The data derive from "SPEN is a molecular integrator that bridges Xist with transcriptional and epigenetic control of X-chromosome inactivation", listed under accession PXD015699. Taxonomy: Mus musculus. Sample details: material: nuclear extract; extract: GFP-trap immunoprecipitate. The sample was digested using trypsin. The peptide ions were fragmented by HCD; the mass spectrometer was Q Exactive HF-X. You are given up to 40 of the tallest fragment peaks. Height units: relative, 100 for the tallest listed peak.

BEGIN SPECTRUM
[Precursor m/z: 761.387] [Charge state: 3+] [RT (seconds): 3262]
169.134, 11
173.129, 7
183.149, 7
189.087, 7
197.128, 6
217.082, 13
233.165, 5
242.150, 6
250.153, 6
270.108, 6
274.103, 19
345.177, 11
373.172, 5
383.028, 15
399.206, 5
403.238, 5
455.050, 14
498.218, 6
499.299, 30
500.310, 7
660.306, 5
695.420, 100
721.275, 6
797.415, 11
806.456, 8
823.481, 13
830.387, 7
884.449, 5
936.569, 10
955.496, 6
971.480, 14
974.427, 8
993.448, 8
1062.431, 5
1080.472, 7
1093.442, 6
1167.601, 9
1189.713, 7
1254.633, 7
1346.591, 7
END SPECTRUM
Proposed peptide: SEGVGTCSEKDPGVLQPVPLGGR 90%
PTMs: none; Elemental formula: C96H160N28O34S; Calculated monoisotopic mass: 2281.1372 Da; Intensity explained: 63%; Cleavages seen: 8 of 22; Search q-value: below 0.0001
Identified fragments: 695.420 y7; 499.299 y5; 274.103 b3; 217.082 b2; 823.481 y8; 345.177 a4; 169.134 int. PV-CO; 936.569 y9; 806.456 y8-NH3; 1346.591 b14; 189.087 a2; 1189.713 y12; 197.128 int. PV; 242.150 int. LQ; 1093.442 b11; 270.108 int. DPG; 955.496 y19^2; 250.153 y5^2; 373.172 b4